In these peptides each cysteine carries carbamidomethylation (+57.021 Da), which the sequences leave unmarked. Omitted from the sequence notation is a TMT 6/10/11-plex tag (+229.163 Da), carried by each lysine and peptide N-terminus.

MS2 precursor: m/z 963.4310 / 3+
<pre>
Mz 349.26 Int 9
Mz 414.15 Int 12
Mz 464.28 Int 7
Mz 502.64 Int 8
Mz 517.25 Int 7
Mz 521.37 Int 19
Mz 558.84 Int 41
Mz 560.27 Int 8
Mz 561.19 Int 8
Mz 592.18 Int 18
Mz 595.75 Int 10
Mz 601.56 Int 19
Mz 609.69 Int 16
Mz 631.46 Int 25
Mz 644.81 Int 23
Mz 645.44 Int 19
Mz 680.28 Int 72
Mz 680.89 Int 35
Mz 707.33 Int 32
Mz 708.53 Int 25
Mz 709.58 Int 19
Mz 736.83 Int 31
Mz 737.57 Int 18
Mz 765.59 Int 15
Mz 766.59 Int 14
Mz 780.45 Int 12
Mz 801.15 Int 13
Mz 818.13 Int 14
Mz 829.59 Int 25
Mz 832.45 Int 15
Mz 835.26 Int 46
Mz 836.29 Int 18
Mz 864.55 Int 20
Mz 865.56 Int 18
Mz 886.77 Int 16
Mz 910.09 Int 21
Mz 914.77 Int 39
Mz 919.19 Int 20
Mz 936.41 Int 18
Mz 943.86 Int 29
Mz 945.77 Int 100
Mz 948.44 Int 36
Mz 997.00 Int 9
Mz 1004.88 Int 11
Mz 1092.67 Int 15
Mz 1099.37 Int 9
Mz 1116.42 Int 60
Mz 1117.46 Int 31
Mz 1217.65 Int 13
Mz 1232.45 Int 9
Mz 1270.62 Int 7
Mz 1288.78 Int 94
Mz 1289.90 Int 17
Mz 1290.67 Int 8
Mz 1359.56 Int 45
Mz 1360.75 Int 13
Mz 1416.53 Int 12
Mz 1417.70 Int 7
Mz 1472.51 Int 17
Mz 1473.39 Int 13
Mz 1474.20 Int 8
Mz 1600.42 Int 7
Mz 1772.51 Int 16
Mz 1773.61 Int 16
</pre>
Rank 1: GTEFAES[Phospho]ADAALQGDPALQDAGDSSR
Certainty: confident
PTMs: phosphorylation on S7
Molecular formula: C113[13C]4H184N32[15N]O50P
Calculated mass: 2887.2712 Da
Mass error: -0.0 ppm
Intensity explained: 55%
Neutral mass: 2887.271 Da
Residues the ladder does not order: G1-E3, F4-E6, S7-D9, Q13-G14, P16-A17, S24-R26
Labelled peaks: y3+ at 349.26, y4+ at 464.28, y5+ at 521.37, y6+ at 592.18, y7+ at 707.33, y8+ at 835.26, y9+ at 948.44, y11+ at 1116.42, y11++ at 558.84, y14+ at 1416.53, y15++ at 765.59, b3+ at 517.25, b6+ at 864.55, b9+ at 1217.65, b11+ at 1359.56, b11++ at 680.28, b12+ at 1472.51, b12++ at 736.83, b14++ at 829.59, b8-H3PO4++ at 502.64, b14-H3PO4++ at 780.45, y13++ or b10++ at 644.81, y16++ or b13++ at 801.15, b16-H3PO4++ or b15++ at 886.77, y13+ or b10+ at 1288.78, y8+ isotope at 836.29, y11+ isotope at 1117.46, b11+ isotope at 1360.75, y14+ isotope at 1417.70, b12+ isotope at 1473.39

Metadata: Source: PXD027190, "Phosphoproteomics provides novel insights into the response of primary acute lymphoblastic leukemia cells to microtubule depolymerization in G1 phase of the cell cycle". Organism: Homo sapiens. Sample details: strain: ALL-5 primary acute lymphoblastic leukemia cells; material: cells (G1 phase, elutriated); health: acute lymphoblastic leukemia; medium: Iscove's Modified Dulbecco's Medium with supplements; extract: phosphopeptide enriched (TiO2 and Fe-NTA). Proteins were subjected to digestion with trypsin. Source instrument: Orbitrap Fusion Lumos. Fragment tolerance: 0.5 m/z.